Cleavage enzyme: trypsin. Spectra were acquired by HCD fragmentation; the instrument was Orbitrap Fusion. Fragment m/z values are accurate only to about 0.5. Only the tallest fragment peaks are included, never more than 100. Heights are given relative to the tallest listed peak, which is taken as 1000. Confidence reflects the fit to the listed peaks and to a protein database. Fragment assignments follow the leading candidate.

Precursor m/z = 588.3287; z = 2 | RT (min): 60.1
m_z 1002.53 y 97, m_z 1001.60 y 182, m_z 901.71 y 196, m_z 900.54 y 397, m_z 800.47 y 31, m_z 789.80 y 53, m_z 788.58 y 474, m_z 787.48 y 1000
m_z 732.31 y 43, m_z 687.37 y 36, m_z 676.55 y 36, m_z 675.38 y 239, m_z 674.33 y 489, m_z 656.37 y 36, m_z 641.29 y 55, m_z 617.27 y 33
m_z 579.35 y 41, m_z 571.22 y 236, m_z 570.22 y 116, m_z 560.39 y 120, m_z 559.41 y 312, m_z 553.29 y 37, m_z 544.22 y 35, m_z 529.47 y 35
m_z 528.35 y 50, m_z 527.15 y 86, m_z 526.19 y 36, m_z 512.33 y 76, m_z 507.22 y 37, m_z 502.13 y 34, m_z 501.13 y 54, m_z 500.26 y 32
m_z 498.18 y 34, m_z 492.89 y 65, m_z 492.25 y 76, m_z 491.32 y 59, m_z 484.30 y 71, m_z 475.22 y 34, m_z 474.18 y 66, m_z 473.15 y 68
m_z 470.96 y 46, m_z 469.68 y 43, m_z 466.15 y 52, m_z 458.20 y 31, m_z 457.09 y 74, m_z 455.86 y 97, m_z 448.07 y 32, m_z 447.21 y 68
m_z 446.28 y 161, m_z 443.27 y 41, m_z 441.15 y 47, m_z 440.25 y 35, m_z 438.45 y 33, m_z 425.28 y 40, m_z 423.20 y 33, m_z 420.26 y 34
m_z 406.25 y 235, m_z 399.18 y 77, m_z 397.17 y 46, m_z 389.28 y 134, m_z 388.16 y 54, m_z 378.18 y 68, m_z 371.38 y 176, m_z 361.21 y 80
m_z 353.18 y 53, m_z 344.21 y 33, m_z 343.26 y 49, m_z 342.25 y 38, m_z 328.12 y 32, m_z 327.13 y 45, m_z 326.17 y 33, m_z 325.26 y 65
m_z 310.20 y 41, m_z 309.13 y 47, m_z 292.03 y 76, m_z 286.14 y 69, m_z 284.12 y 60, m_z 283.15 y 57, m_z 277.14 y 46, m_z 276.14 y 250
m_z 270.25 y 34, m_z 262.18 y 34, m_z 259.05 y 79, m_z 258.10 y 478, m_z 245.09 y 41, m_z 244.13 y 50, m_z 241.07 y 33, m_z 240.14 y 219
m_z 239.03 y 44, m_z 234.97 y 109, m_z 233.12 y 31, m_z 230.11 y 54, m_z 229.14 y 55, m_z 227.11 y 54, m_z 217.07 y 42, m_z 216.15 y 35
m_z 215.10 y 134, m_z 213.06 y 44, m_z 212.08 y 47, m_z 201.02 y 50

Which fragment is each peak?
- 446.28: y_4
- 559.41: y_5 +L
- 674.33: y_6 +D
- 787.48: y_7 +L
- 900.54: y_8 +L
- 1001.60: y_9 +T
- 617.27: b_6
- 656.37: y_6-H2O
- 258.10: b_3-H2O
- 484.30: b_5-H2O
- 361.21: a_4
- 276.14: y_2 or b_3
- 389.28: y_3 or b_4
- 560.39: y_5 M+1
- 675.38: y_6 M+1
- 788.58: y_7 M+1
- 901.71: y_8 M+1
- 1002.53: y_9 M+1

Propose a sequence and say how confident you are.
SSTLLDLGIEK, probability 0.99

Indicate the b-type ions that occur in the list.
b6.

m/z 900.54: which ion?
That's y_8 at m/z 900.54, in other words the last 8 residues (LLDLGIEK), charge 1+.

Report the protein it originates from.
K Homology domain-containing protein (At3g16230, A0A384KSP6), residues 258 to 268; number of other genes with the same peptide: 2.